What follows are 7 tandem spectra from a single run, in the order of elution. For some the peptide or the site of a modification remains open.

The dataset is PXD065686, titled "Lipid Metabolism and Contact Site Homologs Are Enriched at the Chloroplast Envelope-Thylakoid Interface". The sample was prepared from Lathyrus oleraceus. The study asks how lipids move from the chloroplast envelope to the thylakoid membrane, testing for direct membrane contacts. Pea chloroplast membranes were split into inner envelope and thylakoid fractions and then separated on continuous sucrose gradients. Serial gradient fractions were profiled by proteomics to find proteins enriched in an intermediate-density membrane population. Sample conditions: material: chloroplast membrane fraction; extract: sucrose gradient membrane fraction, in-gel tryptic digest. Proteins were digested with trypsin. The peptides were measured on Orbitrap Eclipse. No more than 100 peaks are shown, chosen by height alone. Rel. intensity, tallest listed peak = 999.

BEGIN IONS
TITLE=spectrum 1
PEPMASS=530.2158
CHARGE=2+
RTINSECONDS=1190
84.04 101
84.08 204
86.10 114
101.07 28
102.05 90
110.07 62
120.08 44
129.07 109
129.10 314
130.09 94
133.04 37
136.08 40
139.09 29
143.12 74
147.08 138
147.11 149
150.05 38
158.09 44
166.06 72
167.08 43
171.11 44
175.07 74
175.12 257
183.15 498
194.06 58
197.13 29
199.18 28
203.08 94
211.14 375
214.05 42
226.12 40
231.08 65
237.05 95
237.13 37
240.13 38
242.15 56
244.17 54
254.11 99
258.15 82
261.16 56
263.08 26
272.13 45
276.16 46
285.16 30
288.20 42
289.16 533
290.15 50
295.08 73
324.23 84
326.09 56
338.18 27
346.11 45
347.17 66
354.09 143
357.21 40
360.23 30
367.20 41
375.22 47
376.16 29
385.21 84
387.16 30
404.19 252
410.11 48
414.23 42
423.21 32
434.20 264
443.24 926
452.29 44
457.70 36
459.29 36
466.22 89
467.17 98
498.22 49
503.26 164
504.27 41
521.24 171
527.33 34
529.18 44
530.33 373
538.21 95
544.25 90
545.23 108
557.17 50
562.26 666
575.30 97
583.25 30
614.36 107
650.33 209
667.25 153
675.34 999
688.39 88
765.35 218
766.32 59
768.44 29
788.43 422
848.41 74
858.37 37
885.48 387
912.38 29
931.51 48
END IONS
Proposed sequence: unidentified

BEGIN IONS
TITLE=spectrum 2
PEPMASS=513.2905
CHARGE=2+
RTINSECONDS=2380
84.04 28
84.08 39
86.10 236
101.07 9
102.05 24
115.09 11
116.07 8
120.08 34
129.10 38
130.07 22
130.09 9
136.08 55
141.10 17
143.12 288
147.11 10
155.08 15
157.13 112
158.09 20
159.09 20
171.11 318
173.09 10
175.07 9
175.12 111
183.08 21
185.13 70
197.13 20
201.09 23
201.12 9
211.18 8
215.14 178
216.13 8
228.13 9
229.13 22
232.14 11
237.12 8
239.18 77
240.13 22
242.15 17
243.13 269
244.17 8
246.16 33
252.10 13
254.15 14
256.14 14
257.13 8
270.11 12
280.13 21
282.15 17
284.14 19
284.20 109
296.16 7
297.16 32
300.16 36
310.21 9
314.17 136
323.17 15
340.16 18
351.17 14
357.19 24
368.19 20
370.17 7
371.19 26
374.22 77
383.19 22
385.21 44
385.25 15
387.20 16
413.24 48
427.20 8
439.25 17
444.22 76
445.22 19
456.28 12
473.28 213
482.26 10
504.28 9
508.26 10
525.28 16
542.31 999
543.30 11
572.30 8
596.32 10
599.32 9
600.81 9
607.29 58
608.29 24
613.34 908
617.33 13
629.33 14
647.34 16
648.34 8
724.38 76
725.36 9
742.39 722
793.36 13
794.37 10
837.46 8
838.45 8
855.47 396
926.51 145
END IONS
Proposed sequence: none found

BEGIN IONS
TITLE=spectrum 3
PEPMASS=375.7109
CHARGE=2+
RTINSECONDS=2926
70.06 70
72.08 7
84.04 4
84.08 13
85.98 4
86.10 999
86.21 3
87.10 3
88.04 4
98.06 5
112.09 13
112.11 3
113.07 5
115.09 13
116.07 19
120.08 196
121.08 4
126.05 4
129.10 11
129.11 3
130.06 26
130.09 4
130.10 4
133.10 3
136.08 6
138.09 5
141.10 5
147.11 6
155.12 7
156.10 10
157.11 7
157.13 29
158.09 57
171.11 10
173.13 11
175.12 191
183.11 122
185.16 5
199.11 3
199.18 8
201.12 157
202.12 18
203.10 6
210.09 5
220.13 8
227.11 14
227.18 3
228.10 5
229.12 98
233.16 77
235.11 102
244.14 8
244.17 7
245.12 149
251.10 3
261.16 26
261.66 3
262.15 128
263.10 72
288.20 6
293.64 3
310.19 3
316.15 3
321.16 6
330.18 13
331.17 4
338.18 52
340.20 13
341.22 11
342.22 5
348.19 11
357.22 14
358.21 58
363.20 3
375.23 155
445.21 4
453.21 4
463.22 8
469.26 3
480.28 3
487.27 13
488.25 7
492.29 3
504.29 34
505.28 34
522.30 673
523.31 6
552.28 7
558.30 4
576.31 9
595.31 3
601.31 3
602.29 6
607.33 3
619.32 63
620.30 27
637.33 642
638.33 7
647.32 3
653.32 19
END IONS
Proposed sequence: unidentified

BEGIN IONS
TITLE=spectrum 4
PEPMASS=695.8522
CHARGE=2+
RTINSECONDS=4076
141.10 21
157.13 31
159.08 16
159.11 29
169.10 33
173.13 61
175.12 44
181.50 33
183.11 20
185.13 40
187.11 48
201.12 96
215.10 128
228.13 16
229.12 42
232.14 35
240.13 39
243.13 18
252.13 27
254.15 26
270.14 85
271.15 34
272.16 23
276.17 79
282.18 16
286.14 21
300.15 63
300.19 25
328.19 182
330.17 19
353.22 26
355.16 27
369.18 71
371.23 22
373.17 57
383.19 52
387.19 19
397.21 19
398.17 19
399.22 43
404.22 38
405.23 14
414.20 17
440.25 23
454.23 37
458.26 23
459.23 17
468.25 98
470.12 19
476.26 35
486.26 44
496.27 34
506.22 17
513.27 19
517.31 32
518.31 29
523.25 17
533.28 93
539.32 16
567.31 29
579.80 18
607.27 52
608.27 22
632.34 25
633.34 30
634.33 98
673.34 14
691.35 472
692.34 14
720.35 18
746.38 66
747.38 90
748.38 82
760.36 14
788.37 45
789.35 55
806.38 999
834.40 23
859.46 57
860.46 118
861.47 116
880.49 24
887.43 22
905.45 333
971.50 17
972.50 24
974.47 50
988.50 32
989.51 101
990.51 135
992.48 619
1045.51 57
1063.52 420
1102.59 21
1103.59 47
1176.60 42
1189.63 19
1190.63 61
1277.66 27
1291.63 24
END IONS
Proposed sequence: no confident match
Part of the spectrum fits: LSSLELNDLTQR, charge 2, m/z 694.87; its peaks: y1 175.12, b2 201.12, y3 404.22, y4 517.31, y5 632.34, y6 746.38, y7 859.46

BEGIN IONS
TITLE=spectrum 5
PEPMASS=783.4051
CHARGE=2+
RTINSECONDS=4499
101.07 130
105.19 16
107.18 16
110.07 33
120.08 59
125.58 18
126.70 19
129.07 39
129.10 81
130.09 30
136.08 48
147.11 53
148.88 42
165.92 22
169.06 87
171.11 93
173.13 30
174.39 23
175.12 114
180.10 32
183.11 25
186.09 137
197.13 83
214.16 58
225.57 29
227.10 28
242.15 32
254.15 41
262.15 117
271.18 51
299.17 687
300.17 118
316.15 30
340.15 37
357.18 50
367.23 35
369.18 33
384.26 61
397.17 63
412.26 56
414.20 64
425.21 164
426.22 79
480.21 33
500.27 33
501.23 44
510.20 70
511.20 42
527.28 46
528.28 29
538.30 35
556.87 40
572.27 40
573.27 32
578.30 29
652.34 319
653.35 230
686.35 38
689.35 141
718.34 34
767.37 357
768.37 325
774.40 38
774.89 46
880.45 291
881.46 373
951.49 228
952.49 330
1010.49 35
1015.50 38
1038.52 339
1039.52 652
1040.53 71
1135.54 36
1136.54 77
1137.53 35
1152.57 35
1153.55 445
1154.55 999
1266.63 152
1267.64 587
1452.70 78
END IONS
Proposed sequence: unidentified

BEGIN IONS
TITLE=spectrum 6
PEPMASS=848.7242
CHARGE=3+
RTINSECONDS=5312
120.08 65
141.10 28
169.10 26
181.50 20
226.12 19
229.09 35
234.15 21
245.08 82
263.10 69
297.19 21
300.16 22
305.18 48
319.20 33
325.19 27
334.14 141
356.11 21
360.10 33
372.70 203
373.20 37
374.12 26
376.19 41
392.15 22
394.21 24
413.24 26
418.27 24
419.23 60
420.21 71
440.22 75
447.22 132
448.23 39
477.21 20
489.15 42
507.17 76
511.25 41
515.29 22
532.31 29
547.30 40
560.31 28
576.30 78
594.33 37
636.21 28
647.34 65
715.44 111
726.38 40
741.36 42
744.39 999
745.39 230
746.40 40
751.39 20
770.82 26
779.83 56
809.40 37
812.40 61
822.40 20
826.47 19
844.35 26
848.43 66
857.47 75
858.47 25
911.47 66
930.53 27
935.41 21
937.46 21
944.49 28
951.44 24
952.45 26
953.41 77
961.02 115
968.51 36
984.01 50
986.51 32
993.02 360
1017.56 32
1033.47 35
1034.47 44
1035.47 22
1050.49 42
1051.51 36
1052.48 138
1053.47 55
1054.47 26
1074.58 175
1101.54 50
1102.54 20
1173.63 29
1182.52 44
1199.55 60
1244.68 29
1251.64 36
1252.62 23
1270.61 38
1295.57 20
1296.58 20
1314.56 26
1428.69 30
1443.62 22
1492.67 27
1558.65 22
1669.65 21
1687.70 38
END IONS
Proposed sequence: not identified
Part of the spectrum fits: FDAILPPGTGAIM[Oxidation]AVGSSQPTVVATK, charge 3, m/z 848.78; its peaks: b2 263.10, y3 319.20, b3 334.14, y4 418.27, b4 447.22, b5 560.31, y7 715.44, y9 930.53, y10 1017.56, y11 1074.58, y13 1244.68

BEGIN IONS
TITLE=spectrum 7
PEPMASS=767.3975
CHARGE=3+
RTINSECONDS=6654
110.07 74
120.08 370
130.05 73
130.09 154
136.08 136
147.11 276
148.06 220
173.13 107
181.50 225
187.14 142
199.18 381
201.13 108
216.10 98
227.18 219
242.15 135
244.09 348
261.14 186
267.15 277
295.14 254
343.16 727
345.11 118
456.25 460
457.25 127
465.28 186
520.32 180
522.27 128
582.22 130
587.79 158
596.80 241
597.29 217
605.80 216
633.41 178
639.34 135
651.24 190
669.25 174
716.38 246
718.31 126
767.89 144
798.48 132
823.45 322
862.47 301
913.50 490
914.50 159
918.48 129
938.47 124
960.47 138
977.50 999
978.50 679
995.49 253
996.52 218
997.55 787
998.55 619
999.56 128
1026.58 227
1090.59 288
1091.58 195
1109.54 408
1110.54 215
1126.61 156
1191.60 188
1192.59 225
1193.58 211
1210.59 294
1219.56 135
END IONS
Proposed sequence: not identified
Part of the spectrum fits: IITHPNFNGNTLDNDIM[Oxidation]LIK, charge 3, m/z 767.06; its peaks: y1 147.11, b2 227.18, b4 465.28, y4 520.32, y5 633.41, b7 823.45, y7 862.47, y8 977.50, y9 1090.59